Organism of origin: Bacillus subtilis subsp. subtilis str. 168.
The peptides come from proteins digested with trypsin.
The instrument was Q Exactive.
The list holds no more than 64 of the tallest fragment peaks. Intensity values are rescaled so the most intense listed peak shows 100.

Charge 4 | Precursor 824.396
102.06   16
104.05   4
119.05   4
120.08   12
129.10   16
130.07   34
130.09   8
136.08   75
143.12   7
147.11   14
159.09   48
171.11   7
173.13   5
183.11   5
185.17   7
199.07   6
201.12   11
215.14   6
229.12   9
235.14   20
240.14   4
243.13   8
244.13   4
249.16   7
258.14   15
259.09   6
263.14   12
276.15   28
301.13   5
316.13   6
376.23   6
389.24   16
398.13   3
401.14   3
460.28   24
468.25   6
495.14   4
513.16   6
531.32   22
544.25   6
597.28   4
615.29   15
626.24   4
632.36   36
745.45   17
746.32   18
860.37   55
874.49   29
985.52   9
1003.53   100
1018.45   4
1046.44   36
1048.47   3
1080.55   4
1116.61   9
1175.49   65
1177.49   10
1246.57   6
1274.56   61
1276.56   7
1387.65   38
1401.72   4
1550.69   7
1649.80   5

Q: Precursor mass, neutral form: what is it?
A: 3293.555 Da, calculated as (m/z − 1.00728) × 4.

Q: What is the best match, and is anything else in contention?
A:
* [-17.0265]-QRFEAMNWEVLYVEDGNNIEELTAAIEK: secure, 99%

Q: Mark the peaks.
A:
147.11	y1 +K
276.15	y2 +E
389.24	y3 +I
460.28	y4 +A
531.32	y5 +A
632.36	y6 +T
745.45	y7 +L
874.49	y8 +E
1003.53	y9 +E
1116.61	y10 +I
1401.72	y13 +GNN
544.25	b4
615.29	b5 +A
746.32	b6 +M
860.37	b7 +N
1046.44	b8 +W
1175.49	b9 +E
1274.56	b10 +V
1387.65	b11 +L
1550.69	b12 +Y
1649.80	b13 +V
129.10	y1-H2O
130.09	y1-NH3
258.14	y2-H2O
985.52	y9-H2O
597.28	b5-H2O
1018.45	a8
1246.57	a10
201.12	int(EV-CO)
215.14	int(LT)
229.12	int(EV)
235.14	int(YV-CO)
243.13	int(IE)
244.13	int(TAA)
259.09	int(EE)
263.14	int(YV)
301.13	int(NW)
316.13	int(WE)
376.23	int(VLY)
401.14	int(DGNN)
102.06	E immonium
104.05	M immonium
120.08	F immonium
136.08	Y immonium
159.09	W immonium